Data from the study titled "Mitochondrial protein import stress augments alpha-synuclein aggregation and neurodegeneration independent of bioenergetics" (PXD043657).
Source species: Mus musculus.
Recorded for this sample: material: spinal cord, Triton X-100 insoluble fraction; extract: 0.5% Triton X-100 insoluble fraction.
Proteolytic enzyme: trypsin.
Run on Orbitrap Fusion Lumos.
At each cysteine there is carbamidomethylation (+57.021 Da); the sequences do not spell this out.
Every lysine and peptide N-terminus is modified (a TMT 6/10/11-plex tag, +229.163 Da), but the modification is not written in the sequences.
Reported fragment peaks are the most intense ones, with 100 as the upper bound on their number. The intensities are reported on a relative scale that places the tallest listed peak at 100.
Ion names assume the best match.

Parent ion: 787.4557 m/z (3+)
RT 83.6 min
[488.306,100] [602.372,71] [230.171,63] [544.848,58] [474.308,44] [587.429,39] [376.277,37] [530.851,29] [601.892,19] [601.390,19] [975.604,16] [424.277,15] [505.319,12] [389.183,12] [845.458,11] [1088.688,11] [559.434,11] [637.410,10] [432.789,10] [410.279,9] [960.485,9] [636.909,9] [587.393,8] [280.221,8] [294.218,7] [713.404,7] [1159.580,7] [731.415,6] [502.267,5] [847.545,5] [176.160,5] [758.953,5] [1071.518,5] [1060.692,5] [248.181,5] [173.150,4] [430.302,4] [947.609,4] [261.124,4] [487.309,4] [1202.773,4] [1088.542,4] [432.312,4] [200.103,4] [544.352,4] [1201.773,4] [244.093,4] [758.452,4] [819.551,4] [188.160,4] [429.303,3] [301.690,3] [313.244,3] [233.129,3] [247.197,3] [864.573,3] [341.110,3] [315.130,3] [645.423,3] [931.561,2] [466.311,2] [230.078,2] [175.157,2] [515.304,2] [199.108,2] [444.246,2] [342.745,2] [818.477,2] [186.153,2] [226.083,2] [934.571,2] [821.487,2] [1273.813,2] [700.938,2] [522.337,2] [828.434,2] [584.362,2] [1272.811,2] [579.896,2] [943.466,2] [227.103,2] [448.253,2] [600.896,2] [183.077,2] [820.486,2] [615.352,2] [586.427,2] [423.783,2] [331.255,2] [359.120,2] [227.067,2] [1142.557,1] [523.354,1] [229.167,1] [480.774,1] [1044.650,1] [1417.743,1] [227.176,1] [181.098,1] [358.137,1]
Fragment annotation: [(376.277, "y1 +K"), (505.319, "y2 +E"), (602.372, "y3 +P"), (301.690, "y3++"), (731.415, "y4 +E"), (845.458, "y5 +N"), (960.485, "y6 +D"), (1088.542, "y7 +Q"), (1159.580, "y8 +A"), (587.429, "b1 +K"), (294.218, "b1++"), (342.745, "b2++ +P"), (847.545, "b3 +Y"), (424.277, "b3++"), (975.604, "b4 +Q"), (488.306, "b4++"), (1088.688, "b5 +L"), (544.848, "b5++"), (1201.773, "b6 +I"), (601.390, "b6++"), (1272.811, "b7 +A"), (636.909, "b7++"), (700.938, "b8++ +Q"), (758.452, "b9++ +D"), (487.309, "y2-H2O"), (584.362, "y3-H2O"), (713.404, "y4-H2O"), (828.434, "y5-NH3"), (943.466, "y6-NH3"), (1071.518, "y7-NH3"), (1142.557, "y8-NH3"), (559.434, "a1"), (819.551, "a3"), (947.609, "a4"), (1060.692, "a5"), (199.108, "internal EP-CO"), (200.103, "internal AQ"), (227.103, "internal EP"), (227.176, "internal LI"), (230.078, "internal DN"), (233.129, "internal PY-CO"), (244.093, "internal QD"), (261.124, "internal PY"), (315.130, "internal AQD"), (341.110, "internal DNE-H2O"), (358.137, "internal QDN"), (359.120, "internal DNE"), (389.183, "internal PYQ"), (502.267, "internal PYQL"), (615.352, "internal PYQLI"), (230.171, "cleaved tag"), (601.892, "b6++ isotope"), (637.410, "b7++ isotope"), (758.953, "b9++ isotope"), (1202.773, "b6 isotope"), (1273.813, "b7 isotope")]
First choice: KPYQLIAQDNEPEK
Certainty: near certain
Mods: only the fixed ones; Molecular formula: C98[13C]12H177N22[15N]3O31; Monoisotopic mass: 2359.3356 Da; Precursor error: +4.1 ppm; Species: Mus musculus; Neutral mass: 2359.345 Da; Order taken from the database: none